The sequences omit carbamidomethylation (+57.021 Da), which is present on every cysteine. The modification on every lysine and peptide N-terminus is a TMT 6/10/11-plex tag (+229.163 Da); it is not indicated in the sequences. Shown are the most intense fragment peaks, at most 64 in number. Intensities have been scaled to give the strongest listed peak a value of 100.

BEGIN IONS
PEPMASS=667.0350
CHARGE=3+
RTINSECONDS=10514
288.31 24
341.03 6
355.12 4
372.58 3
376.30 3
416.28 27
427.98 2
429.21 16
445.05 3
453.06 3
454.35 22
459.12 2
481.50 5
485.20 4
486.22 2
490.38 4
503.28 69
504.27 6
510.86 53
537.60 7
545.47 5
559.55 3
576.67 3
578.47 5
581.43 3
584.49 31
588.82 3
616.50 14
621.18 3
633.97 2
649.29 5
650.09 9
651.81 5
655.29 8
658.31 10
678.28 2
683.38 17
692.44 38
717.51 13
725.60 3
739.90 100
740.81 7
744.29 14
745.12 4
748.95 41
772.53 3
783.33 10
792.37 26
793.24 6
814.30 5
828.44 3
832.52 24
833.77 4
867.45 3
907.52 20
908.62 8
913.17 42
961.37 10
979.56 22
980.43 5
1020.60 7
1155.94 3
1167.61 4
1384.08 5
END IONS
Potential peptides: {"LMAAQYLFDTISQLR": "confident"}
Modifications: only the fixed ones; Explained intensity: 77%; Organism: Paratrimastix pyriformis
Fragment annotation: 288.31 y2; 416.28 y3; 454.35 b6++; 490.38 y8++; 503.28 y4; 504.27 y4 isotope; 510.86 b7++; 545.47 b3; 584.49 b8++; 616.50 y5 or b4; 683.38 b10-H2O++ or y11-H2O++; 692.44 y11++ or b10++; 717.51 y6; 739.90 b11-H2O++; 748.95 b11++; 783.33 b12-H2O++; 792.37 b12++; 832.52 y7; 907.52 b6; 908.62 b6 isotope; 913.17 b14++; 979.56 y8; 980.43 y8 isotope; 1020.60 b7; 1167.61 b8

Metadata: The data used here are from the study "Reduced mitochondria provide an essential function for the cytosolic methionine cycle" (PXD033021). Taxon: Paratrimastix pyriformis. Sample details: material: cells; tmt channels: differential centrifugation subcellular fractions (LOPIT). Cleaved with trypsin. Precursors were fragmented using CID; instrument: Orbitrap Fusion. Fragments were measured at unit resolution, so match them within 0.5 m/z.